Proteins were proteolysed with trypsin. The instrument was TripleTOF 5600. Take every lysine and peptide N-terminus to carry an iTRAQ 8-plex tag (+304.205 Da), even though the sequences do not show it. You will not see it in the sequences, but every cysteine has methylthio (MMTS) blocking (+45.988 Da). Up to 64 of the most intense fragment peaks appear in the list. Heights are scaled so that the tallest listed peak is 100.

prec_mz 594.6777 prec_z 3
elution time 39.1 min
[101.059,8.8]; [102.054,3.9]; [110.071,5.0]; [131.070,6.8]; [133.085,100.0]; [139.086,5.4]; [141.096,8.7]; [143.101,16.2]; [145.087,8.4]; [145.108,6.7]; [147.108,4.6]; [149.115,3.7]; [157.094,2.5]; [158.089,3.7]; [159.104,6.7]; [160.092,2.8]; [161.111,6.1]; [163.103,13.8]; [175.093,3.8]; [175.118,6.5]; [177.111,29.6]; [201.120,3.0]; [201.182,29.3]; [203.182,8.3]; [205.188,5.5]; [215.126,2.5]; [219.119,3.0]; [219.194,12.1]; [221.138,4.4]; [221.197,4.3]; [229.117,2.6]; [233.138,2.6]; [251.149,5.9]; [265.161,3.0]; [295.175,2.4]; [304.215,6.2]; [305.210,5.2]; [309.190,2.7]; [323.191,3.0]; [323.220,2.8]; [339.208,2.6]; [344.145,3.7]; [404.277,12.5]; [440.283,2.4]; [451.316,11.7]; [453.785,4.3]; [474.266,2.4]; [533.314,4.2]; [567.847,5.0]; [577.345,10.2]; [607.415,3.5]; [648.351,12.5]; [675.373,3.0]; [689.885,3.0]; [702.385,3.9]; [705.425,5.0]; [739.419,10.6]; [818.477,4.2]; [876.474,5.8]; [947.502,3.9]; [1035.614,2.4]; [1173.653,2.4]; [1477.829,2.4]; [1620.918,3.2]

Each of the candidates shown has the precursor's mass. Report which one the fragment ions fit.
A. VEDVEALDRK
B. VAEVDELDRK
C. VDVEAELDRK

The peptide is VEDVEALDRK (A). Matching the b and y ions to the spectrum gives 12 for A, 6 for B and 7 for C.

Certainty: 99%
Peak annotations:
102.054	imm. E
304.215	y(2)++
404.277	b(1)
451.316	y(1)
453.785	y(5)++
533.314	b(2)
567.847	y(7)++
607.415	y(2)
648.351	b(3)
689.885	y(9)++
705.425	y(3)-NH3
876.474	b(5)
947.502	b(6)
1035.614	y(6)